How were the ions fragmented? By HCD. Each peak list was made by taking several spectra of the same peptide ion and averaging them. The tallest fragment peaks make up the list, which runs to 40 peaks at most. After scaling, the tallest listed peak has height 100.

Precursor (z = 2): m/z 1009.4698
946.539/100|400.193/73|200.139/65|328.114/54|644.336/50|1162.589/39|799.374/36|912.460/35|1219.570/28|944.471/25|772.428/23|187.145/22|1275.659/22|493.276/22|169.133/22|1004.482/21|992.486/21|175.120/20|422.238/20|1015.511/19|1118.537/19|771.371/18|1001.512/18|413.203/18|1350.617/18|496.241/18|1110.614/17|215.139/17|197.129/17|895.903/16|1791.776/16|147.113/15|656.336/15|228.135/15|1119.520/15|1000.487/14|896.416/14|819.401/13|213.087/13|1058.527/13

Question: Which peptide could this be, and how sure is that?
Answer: NIPDDLMTNGQYYAFQK (99%)

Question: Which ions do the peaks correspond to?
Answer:
200.139: a2
328.114: internal PDD
799.374: b7
1219.570: y10
493.276: y4
1004.482: y8
422.238: y3
1118.537: y9
771.371: a7
1350.617: y11
895.903: y15²⁺
147.113: y1
656.336: y5
228.135: b2
896.416: y15²⁺+i
819.401: y6